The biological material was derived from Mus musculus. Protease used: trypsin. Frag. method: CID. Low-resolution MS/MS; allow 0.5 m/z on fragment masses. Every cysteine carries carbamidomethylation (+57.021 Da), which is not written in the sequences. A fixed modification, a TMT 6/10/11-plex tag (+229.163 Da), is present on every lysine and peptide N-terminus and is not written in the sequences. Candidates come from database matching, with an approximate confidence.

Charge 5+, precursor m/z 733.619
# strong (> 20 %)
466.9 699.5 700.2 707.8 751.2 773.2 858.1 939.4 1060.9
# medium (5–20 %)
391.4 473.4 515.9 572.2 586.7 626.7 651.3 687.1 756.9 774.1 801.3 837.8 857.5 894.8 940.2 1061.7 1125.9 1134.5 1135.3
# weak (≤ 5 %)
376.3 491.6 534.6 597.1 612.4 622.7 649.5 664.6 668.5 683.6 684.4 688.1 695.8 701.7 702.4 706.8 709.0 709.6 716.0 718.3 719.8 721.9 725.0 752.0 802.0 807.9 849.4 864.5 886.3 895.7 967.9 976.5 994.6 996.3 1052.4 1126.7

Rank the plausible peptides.
NALKQETEVELYNEFPEPIKLDK
Estimated confidence: 99%
Alternative assignments: nothing close

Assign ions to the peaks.
y1	376.3
y2-H2O	473.4
b6²⁺	572.2
y6²⁺	586.7
b8²⁺	687.1
y8²⁺	699.5
y9²⁺	773.2
b10²⁺	801.3
y10²⁺	837.8
b11²⁺ or a4	857.5
y11²⁺	894.8
b12²⁺	939.4
b14²⁺	1060.9
b15²⁺	1134.5

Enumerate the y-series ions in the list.
y1, y6, y8, y9, y10 and y11.

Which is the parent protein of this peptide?
Ras-related protein Rab-7a (Rab7a, P51150), residues 172 to 194.

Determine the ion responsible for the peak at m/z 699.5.
mz=699.5; ion=y8²⁺; description=the last 8 residues (PEPIKLDK), charge 2+